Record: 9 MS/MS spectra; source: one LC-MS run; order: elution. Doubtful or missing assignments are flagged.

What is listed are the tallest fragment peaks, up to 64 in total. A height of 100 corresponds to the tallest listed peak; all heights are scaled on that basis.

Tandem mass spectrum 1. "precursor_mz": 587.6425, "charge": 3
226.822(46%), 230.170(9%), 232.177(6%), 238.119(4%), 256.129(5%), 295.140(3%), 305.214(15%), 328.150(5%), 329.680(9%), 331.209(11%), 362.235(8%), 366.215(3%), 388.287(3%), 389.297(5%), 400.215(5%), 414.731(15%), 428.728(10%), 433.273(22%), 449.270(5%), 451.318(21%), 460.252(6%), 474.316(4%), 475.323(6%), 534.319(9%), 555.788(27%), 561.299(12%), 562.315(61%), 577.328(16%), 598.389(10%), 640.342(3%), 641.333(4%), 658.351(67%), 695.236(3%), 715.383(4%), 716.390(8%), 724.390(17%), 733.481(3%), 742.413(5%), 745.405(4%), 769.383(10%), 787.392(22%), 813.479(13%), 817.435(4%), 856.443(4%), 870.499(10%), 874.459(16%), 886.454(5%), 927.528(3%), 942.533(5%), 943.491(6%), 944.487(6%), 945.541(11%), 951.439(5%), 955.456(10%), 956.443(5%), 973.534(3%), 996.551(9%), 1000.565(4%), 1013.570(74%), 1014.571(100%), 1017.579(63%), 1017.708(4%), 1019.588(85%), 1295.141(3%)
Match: (tmtpro)-QEPGTGVEPTEVGR picked at isotope +1 (confidence 99%)
Explained intensity: 32%
Bonds covered: 10 of 13
Protein match: Adhesin domain-containing protein (Bd3310, Q6MI60)
Order not fixed by the main ion series: P3-G4, V12-R14
Assigned peaks:
331.209: y3
460.252: y4
561.299: y5
658.351: y6
329.680: y6^2+
787.392: y7
943.491: y9
433.273: b1
562.315: b2
716.390: b4
817.435: b5
874.459: b6
973.534: b7
640.342: y6-H2O
769.383: y7-H2O
856.443: b6-H2O
534.319: a2
238.119: internal-PGT-H2O
256.129: internal-PGT
328.150: internal-EPT
305.214: intact tag
944.487: y9 iso1

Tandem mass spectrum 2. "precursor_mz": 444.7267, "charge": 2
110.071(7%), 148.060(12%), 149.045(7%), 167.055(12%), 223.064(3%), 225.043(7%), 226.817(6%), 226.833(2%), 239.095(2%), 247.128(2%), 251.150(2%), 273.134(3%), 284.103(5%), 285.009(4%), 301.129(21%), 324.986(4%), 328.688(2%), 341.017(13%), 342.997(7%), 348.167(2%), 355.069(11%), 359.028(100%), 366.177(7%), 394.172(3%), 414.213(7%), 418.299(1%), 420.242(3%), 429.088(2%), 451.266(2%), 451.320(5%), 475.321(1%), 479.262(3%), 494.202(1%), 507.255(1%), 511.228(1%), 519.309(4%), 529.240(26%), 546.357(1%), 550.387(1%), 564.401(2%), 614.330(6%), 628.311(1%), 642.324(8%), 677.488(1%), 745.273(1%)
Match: YHLDIVE (confidence 98%)
Mass error: -0.0 ppm
Explained intensity: 32%
Bonds covered: 5 of 6
Protein match: RNA-binding protein KhpA (khpA, Q6ML95)
Order not fixed by the main ion series: Y1-H2
Assigned peaks:
148.060: y1
247.128: y2
301.129: b2
414.213: b3
529.240: b4
642.324: b5
511.228: b4-H2O
273.134: a2
614.330: a5
366.177: internal-HLD
479.262: internal-HLDI
110.071: immonium H

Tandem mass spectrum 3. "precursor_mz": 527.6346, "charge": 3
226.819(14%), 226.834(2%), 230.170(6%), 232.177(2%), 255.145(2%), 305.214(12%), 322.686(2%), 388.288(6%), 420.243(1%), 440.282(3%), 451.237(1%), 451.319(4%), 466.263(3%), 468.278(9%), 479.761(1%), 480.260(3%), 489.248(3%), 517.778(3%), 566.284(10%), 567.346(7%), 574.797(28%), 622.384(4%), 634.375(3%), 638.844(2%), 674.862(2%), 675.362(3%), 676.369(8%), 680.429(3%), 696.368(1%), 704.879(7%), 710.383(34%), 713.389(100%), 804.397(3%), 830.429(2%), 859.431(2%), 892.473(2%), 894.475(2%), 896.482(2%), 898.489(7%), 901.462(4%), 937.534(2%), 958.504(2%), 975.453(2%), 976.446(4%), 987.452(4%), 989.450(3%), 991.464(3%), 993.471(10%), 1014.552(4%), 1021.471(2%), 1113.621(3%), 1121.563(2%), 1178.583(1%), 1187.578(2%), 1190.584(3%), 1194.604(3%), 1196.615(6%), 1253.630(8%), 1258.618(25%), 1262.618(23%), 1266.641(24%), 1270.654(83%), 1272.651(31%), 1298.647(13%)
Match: (tmtpro)-YVLAGEGNK(tmtpro) with a sodium ion in place of a proton (+21.982 Da) (unlocalised) (confidence 40%)
Assigned peaks:
451.319: y1
622.384: y3
830.429: y5
901.462: y6
451.237: y6^2+
1014.552: y7
1113.621: y8
468.278: b1
567.346: b2
680.429: b3
440.282: a1
305.214: intact tag

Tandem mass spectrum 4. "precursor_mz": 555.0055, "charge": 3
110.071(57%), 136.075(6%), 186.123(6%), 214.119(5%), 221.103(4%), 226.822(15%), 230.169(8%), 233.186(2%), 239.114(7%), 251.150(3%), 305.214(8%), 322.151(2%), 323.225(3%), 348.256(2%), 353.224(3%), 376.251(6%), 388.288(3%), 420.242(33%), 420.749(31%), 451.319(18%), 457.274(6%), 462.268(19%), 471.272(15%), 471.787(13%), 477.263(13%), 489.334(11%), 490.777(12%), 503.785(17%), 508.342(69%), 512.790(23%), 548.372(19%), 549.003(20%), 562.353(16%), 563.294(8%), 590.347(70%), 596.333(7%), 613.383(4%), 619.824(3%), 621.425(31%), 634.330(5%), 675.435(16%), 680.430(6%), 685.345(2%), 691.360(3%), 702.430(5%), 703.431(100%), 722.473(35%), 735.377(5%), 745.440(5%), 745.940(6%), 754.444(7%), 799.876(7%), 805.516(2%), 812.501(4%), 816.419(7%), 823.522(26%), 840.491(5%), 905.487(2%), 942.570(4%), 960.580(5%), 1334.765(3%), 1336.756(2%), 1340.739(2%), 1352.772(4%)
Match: (tmtpro)-N(deam)GIIHTTIGK(tmtpro) (confidence 99%)
Mass error: -0.9 ppm
Explained intensity: 76%
Bonds covered: 9 of 9
Order not fixed by the main ion series: none
Assigned peaks:
451.319: y1
508.342: y2
621.425: y3
722.473: y4
823.522: y5
960.580: y6
420.242: b1
477.263: b2
590.347: b3
703.431: b4
840.491: b5
420.749: b5^2+
471.272: b6^2+
353.224: y4-NH3^2+
805.516: y5-H2O
942.570: y6-H2O
471.787: y6-H2O^2+
613.383: y9-H2O^2+
462.268: b6-H2O^2+
512.790: b7-H2O^2+
562.353: a3
675.435: a4
812.501: a5
549.003: precursor-H2O^3+
221.103: internal-HT-H2O
239.114: internal-HT
251.150: internal-IH
110.071: immonium H
305.214: intact tag

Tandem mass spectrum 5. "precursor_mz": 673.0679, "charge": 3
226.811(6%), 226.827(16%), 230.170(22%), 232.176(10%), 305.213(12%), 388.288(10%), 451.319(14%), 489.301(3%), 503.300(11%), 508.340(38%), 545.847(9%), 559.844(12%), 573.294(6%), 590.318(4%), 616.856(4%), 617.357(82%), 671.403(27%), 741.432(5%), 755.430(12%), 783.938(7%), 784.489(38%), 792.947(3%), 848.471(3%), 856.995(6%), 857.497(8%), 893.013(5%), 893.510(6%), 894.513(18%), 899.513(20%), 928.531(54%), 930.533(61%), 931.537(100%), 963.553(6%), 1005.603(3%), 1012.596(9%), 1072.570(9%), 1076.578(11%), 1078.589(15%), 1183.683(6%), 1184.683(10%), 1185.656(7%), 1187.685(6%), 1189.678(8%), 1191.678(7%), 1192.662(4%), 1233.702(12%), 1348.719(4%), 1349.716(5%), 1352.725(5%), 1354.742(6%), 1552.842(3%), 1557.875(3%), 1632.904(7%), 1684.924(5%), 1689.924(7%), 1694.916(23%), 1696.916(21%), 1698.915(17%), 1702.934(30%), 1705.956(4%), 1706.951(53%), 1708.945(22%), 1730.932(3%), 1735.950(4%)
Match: (tmtpro)-D(-h2o)GNK(tmtpro)LDLYGK(tmtpro) (confidence 85%)
Mass error: -0.3 ppm
Explained intensity: 31%
Bonds covered: 7 of 9
Order not fixed by the main ion series: D1-N3
Assigned peaks:
451.319: y1
508.340: y2
671.403: y3
784.489: y4
899.513: y5
1012.596: y6
573.294: b3
1005.603: b4
503.300: b4^2+
559.844: b5^2+
1233.702: b6
617.357: b6^2+
755.430: b8^2+
783.938: b9^2+
305.213: intact tag

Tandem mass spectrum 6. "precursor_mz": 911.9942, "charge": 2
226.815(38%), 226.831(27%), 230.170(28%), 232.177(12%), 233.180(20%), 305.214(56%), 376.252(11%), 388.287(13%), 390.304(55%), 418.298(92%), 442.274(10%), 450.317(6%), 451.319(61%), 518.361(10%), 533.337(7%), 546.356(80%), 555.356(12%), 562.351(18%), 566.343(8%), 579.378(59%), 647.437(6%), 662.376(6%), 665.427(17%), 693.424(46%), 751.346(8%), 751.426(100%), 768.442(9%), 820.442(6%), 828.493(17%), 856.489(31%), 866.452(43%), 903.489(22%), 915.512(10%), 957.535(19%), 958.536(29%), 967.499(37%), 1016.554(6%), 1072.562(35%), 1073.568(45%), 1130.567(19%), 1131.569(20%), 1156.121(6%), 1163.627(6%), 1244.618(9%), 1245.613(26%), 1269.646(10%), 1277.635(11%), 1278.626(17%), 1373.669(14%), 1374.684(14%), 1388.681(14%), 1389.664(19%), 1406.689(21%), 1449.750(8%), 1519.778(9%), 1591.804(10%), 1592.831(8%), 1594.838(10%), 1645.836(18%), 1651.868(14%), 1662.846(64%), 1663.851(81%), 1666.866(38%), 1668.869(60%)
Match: (tmtpro)-IQFYTN(deam)GDQK(tmtpro) (confidence 99%)
Mass error: -1.1 ppm
Explained intensity: 55%
Bonds covered: 8 of 9
Protein match: Uncharacterized protein (Bd3604, Q6MHE5)
Order not fixed by the main ion series: G7-D8
Assigned peaks:
451.319: y1
579.378: y2
751.426: y4
866.452: y5
967.499: y6
1130.567: y7
1277.635: y8
418.298: b1
546.356: b2
693.424: b3
856.489: b4
957.535: b5
1072.562: b6
1244.618: b8
562.351: y2-NH3
390.304: a1
518.361: a2
665.427: a3
828.493: a4
903.489: precursor-NH3^2+
305.214: intact tag
1073.568: b6 iso1
1131.569: y7 iso1

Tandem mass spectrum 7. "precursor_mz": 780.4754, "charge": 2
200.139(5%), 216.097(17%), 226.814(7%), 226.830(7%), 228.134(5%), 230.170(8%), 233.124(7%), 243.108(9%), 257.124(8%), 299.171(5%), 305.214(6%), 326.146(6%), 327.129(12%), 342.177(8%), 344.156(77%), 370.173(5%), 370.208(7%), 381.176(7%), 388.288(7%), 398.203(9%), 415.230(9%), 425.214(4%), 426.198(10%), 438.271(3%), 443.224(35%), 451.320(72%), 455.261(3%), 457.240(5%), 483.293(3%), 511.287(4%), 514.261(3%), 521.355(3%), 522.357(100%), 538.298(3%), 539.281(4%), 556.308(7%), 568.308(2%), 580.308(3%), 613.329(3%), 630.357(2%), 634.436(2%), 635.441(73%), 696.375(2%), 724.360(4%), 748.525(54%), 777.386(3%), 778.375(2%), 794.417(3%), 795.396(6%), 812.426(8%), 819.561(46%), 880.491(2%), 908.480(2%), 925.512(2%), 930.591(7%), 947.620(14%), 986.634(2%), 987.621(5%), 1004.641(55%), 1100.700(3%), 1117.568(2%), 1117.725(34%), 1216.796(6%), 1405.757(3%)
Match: TNQVLGQALLAK(tmtpro) (confidence 99%)
Mass error: -0.3 ppm
Explained intensity: 88%
Bonds covered: 10 of 11
Order not fixed by the main ion series: T1-N2
Assigned peaks:
451.320: y1
522.357: y2
635.441: y3
748.525: y4
819.561: y5
947.620: y6
1004.641: y7
1117.725: y8
1216.796: y9
216.097: b2
344.156: b3
443.224: b4
556.308: b5
613.329: b6
812.426: b8
925.512: b9
930.591: y6-NH3
987.621: y7-NH3
1100.700: y8-NH3
326.146: b3-H2O
327.129: b3-NH3
425.214: b4-H2O
426.198: b4-NH3
538.298: b5-H2O
539.281: b5-NH3
724.360: b7-NH3
794.417: b8-H2O
795.396: b8-NH3
908.480: b9-NH3
415.230: a4
200.139: internal-QV-CO
228.134: internal-QV
243.108: internal-NQ
257.124: internal-GQA
299.171: internal-LGQ
342.177: internal-NQV
370.208: internal-LGQA
455.261: internal-NQVL
305.214: intact tag

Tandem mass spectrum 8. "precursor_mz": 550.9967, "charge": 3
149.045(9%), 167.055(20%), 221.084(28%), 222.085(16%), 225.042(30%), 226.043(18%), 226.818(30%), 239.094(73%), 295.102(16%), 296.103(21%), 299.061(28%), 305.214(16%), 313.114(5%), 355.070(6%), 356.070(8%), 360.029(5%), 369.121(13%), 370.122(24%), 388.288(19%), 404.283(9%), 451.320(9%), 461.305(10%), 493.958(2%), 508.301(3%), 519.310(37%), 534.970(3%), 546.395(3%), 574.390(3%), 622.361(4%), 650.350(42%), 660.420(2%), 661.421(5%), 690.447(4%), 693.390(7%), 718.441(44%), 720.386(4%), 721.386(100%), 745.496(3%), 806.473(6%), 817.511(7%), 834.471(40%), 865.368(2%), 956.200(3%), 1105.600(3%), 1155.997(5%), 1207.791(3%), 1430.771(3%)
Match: no reliable match

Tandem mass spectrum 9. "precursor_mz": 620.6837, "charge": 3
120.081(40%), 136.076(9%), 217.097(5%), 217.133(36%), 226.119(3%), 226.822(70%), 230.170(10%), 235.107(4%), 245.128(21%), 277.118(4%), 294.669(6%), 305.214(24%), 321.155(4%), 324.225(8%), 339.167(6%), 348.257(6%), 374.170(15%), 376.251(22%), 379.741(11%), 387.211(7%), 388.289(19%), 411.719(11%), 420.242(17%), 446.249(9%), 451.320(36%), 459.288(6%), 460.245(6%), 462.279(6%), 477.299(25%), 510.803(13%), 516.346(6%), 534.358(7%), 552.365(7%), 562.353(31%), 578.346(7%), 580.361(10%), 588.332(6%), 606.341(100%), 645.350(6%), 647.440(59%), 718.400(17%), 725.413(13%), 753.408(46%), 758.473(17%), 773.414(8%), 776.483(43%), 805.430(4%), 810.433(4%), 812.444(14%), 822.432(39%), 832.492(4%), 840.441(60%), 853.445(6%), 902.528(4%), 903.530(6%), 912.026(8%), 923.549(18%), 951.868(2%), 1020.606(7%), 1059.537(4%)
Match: (tmtpro)-ATEFSPFELT(-h2o)K(tmtpro) (confidence 90%)
Mass error: -1.8 ppm
Explained intensity: 71%
Bonds covered: 10 of 10
Order not fixed by the main ion series: none
Assigned peaks:
451.320: y1
534.358: y2
647.440: y3
324.225: y3^2+
776.483: y4
923.549: y5
462.279: y5^2+
1020.606: y6
510.803: y6^2+
376.251: b1
477.299: b2
606.341: b3
753.408: b4
840.441: b5
516.346: y2-H2O
758.473: y4-H2O
379.741: y4-H2O^2+
459.288: b2-H2O
588.332: b3-H2O
822.432: b5-H2O
348.257: a1
578.346: a3
725.413: a4
812.444: a5
217.097: internal-FS-H2O
217.133: internal-PF-CO
235.107: internal-FS
245.128: internal-PF
277.118: internal-EF
374.170: internal-PFE
120.081: immonium F
305.214: intact tag

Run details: Digestion enzyme: trypsin. Measurements were performed with Orbitrap Fusion Lumos as the instrument.